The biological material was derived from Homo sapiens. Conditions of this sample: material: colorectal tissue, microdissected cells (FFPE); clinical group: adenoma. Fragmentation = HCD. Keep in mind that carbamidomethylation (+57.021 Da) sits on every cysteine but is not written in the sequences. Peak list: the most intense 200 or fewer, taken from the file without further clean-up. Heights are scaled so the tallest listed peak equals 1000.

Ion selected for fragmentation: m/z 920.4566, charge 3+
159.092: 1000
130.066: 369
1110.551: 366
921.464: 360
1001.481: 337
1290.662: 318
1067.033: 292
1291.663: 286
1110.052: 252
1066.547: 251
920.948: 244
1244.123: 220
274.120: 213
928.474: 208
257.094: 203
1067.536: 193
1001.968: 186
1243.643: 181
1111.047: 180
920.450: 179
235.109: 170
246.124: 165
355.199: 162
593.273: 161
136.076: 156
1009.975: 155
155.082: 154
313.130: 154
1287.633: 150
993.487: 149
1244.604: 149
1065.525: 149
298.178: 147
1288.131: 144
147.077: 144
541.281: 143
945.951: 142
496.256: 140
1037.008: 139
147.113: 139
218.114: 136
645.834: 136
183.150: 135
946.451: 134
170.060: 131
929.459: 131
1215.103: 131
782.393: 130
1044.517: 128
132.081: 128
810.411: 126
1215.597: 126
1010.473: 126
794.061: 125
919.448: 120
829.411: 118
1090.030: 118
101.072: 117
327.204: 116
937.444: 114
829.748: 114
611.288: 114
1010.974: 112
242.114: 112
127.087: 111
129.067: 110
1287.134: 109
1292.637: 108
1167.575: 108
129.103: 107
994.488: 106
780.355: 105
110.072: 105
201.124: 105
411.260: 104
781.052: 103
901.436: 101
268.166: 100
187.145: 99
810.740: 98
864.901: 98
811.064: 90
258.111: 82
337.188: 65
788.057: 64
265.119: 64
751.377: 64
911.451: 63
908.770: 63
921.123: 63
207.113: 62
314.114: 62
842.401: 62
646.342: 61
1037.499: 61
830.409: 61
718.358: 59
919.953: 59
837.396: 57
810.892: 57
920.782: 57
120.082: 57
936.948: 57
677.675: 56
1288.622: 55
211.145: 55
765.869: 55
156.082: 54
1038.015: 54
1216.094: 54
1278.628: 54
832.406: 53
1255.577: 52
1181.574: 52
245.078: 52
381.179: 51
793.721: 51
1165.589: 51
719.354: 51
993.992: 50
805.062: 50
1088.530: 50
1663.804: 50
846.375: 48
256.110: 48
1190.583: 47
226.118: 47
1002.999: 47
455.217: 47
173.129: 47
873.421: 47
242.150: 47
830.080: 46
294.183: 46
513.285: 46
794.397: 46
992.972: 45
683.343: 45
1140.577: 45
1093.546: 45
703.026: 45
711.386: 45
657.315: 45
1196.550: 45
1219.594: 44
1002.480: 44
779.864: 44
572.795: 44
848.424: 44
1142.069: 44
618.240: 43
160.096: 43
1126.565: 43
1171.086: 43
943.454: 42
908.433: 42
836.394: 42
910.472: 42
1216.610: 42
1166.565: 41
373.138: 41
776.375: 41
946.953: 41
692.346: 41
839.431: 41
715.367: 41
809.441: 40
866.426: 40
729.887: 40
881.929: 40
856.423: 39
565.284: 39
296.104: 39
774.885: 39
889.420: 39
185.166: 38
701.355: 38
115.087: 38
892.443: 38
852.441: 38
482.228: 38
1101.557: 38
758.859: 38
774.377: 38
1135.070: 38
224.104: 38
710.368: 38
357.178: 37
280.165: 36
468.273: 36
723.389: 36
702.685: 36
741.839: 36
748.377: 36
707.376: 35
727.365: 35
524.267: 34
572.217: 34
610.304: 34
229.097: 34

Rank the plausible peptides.
WSGPLSLQEVDEQPQHPLHVTYAGA [99%]

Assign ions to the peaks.
159.092 imm(W), 1110.551 y20^2 isotope, 1001.481 y18-17^2, 1290.662 y12, 1291.663 y12 isotope, 1110.052 y20^2, 1066.547 y19^2, 274.120 b2, 928.474 y9, 1243.643 y23^2, 1111.047 y20^2 2nd isotope, 920.450 precursor^3, 246.124 a2, 355.199 internal-SGPL, 136.076 imm(Y), 1009.975 y18^2, 313.130 b3-18, 1287.633 y24^2 isotope, 298.178 internal-PLS, 1288.131 y24^2 2nd isotope, 147.077 y2, 541.281 b5, 945.951 y17^2, 218.114 y3, 645.834 y12^2, 946.451 y17^2 isotope, 1215.103 y22^2, 810.411 y22^3, 1215.597 y22^2 isotope, 1010.473 y18^2 isotope, 829.411 y23^3, 1090.030 b19^2, 101.072 imm(Q), 937.444 y17-17^2, 829.748 y23^3 isotope, 1010.974 y18^2 2nd isotope, 242.114 internal-SGP, 129.067 y2-18, 1287.134 y24^2, 110.072 imm(H), 411.260 internal-PLSL, 268.166 internal-GPL, 810.740 y22^3 isotope, 921.123 precursor^3 2nd isotope, 646.342 y12^2 isotope, 830.409 y23^3 3rd isotope, 718.358 y7, 920.782 precursor^3 isotope, 936.948 y17-18^2, 1288.622 y24^2 3rd isotope, 765.869 y14-17^2, 1216.094 y22^2 2nd isotope, 1278.628 y24-17^2, 1181.574 b21-17^2, 381.179 y4, 256.110 b2-18, 830.080 y23^3 2nd isotope, 513.285 a5, 711.386 internal-PLHVTY, 160.096 imm(W) isotope, 910.472 y9-18, 1166.565 y21^2, 373.138 internal-DEQ, 946.953 y17^2 2nd isotope, 774.885 y14^2 isotope, 701.355 y13-17^2, 852.441 b8-17, 482.228 y5, 774.377 y14^2, 224.104 internal-SGP-18, 357.178 internal-QEV, 280.165 internal-PLS-18, 723.389 b7-18, 524.267 y10-18^2, 610.304 b6-18